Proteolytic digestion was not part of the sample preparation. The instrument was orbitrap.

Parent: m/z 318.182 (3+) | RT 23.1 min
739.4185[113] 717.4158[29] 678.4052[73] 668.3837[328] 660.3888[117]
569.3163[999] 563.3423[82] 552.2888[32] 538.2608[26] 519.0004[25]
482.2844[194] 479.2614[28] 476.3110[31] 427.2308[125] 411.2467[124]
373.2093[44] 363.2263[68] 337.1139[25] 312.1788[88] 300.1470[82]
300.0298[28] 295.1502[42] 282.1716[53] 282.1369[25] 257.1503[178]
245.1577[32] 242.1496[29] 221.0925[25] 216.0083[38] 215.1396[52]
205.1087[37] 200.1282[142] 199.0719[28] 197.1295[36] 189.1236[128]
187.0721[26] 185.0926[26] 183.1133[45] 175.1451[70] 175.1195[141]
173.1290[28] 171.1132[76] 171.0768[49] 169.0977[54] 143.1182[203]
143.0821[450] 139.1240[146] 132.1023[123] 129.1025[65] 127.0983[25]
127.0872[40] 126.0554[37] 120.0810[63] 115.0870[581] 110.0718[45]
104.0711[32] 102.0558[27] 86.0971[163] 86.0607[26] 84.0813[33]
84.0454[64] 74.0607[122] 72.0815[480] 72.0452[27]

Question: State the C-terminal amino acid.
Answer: R (arginine).

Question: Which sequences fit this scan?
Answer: AAAAVSAVHR (99%)

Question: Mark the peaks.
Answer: 72.08 (immonium V) | 110.07 (immonium H) | 115.09 (a2) | 143.08 (b2) | 143.12 (internal AV-CO) | 171.11 (internal AV) | 175.12 (y1) | 242.15 (internal AAV) | 295.15 (y2-NH3) | 312.18 (y2) | 411.25 (y3) | 482.28 (y4) | 552.29 (y5-NH3) | 569.32 (y5) | 668.38 (y6) | 739.42 (y7)

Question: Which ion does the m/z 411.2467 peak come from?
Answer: m/z 411.2467 = y3; the last 3 residues (VHR), charge 1+.